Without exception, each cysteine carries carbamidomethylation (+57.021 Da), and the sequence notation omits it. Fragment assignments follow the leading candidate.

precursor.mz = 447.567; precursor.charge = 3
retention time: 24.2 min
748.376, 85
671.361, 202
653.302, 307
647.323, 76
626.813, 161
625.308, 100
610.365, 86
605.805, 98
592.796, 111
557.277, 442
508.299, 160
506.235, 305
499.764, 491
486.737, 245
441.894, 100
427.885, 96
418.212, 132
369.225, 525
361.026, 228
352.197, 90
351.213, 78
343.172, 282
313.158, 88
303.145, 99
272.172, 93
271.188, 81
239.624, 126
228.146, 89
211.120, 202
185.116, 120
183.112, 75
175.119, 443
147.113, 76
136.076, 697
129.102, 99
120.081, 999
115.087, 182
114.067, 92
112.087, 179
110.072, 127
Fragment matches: 175.119 y1 +R, 272.172 y2 +P, 369.225 y3 +P, 185.116 y3++, 499.764 y7++, 557.277 y8++ +D, 228.146 b2 +AR, 343.172 b3 +D, 506.235 b4 +Y, 653.302 b5 +F, 486.737 b7++ +YR, 351.213 y3-H2O, 352.197 y3-NH3, 508.299 y4-NH3, 671.361 y5-NH3, 626.813 y9-NH3++, 211.120 b2-NH3, 625.308 a5, 441.894 p-NH3+++, 112.087 imm. R-NH3, 120.081 imm. F, 136.076 imm. Y
Proposed sequence: ARDYFYRPPR (firm)
Modified residues: none; Formula: C62H89N19O15; Explained intensity: 76%; Backbone bonds with an ion: 7 of 9; From protein: Large ribosomal subunit protein uL4 (rplD, Q1D774); Protein's organism: Myxococcus xanthus; Residues the ladder does not order: A1-R2, Y6-R7

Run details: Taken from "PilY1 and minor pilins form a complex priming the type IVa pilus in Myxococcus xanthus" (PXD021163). The biological source of the sample is Myxococcus xanthus DK 1622. Sample details: strain: DK1622 derivative. Digestion: trypsin. The instrument used was Q Exactive.